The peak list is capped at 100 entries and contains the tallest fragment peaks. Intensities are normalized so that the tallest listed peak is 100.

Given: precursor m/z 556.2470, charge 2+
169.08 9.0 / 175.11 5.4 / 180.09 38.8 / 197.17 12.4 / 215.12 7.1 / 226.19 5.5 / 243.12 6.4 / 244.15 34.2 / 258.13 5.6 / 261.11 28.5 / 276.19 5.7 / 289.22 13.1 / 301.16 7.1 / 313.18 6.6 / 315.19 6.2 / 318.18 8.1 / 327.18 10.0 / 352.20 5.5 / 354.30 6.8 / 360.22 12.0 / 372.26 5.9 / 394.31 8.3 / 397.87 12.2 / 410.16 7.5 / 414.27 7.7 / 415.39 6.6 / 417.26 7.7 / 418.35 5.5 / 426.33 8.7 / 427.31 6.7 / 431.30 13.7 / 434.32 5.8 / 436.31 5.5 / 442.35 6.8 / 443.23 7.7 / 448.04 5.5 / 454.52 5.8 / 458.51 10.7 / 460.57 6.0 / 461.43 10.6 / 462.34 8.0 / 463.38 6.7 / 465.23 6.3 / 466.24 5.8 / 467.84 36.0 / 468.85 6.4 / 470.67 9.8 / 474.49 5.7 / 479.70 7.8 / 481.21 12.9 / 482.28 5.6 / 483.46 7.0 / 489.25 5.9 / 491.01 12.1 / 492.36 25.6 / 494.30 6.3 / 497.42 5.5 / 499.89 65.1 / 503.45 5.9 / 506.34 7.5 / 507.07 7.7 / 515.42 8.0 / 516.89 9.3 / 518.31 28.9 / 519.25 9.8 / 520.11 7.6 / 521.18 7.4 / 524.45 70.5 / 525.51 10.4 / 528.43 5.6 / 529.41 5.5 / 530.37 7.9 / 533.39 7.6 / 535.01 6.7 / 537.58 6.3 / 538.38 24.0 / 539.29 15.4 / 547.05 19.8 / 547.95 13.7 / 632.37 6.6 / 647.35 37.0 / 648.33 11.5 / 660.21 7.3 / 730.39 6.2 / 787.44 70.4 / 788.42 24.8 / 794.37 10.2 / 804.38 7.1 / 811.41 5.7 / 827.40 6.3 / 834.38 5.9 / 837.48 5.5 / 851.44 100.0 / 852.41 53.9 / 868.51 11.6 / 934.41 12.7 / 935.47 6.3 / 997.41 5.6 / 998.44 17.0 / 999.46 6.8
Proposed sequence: IM(ox)GM(ox)ESAAGGR, 99%
Modified residues: oxidation on M2 and oxidation on M4 | Precursor error: -0.3 ppm | Matched intensity: 36% | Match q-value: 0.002 | Neutral mass: 1110.479 Da | Order taken from the database: none
Annotation: y(1) 175.11; y(2)-NH3 215.12; b(2)-H2O 243.12; b(2) 261.11; y(3) 289.22; b(3) 318.18; y(4) 360.22; y(8)++ 397.87; y(5)-NH3 414.27; y(9)++ 426.33; y(5) 431.30; b(4) 465.23; y(10)++ 499.89; y(6) 518.31; y(6) 13C 519.25; y(7) 647.35; y(7) 13C 648.33; y(8) 794.37; y(9)-NH3 834.38; y(9) 851.44; y(9) 13C 852.41; y(10) 998.44; y(10) 13C 999.46

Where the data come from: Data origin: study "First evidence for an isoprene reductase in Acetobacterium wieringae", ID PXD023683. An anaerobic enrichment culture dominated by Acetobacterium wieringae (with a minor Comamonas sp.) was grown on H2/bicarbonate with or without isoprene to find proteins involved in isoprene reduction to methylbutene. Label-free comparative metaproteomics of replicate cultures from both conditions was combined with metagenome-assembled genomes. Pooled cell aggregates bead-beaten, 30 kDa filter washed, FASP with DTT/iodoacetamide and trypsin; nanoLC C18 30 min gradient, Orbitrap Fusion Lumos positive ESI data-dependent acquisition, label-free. Conditions of this sample: organism: enrichment culture (Acetobacterium wieringae and Comamonas sp.); material: cells; medium: H2/bicarbonate minimal medium; treatment: isoprene; time: 10 days. Proteins were proteolysed with trypsin. Run on Orbitrap Fusion Lumos, fragmented with HCD. Expect fragment mass errors of up to 0.5 m/z.